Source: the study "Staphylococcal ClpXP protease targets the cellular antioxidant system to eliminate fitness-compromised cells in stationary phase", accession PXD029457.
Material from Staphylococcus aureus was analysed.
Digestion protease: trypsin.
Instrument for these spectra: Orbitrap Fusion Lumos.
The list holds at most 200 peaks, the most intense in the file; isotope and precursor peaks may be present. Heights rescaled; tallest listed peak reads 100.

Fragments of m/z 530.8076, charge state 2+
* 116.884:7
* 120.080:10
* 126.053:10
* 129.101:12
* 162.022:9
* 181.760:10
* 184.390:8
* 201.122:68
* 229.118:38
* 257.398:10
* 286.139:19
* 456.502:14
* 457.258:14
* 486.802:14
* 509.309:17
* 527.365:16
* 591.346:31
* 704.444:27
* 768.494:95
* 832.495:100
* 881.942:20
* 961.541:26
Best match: VEGALAM(+15.99)ILK (99%)
Elemental formula: C47H85N11O14S
Monoisotopic mass: 1059.5998 Da
Share of listed intensity explained: 72%
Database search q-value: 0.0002
Protein: formate--tetrahydrofolate ligase (fhs_2, A0A380ELJ4)
Residues: 34-43
Organism: Staphylococcus aureus
Observed mass: 1059.601 Da
Order not shown by the fragments: A6-K10
Matched peaks:
y1-H2O	129.101
a2	201.122
b2	229.118
b3	286.139
y5	591.346
y6	704.444
y8-CH4SO	768.494
y8	832.495
y9	961.541